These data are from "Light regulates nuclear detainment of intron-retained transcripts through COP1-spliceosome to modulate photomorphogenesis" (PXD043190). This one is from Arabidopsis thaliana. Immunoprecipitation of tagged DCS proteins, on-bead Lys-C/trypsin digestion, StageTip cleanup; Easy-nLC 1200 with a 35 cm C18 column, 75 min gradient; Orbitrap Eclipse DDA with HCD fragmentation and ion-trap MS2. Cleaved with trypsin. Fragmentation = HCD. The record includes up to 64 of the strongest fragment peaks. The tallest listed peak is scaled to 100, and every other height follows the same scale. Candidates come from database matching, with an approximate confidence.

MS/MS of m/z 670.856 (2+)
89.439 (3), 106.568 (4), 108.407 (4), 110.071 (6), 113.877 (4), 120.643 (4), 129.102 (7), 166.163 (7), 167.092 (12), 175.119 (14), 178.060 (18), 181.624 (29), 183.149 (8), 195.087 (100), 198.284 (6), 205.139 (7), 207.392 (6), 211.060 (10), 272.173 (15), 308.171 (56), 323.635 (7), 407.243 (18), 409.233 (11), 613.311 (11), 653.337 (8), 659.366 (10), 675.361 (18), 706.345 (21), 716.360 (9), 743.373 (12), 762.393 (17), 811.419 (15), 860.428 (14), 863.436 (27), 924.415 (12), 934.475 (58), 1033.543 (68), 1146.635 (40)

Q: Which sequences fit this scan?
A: GHIVATSPAFANR
Posterior probability: 0.99

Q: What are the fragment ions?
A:
* 110.07 = Imm-H
* 167.09 = a2
* 175.12 = y1
* 195.09 = b2
* 308.17 = b3
* 407.24 = b4
* 675.36 = y6
* 762.39 = y7
* 863.44 = y8
* 934.48 = y9
* 1033.54 = y10
* 1146.64 = y11

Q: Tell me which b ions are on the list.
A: b2, b3 and b4.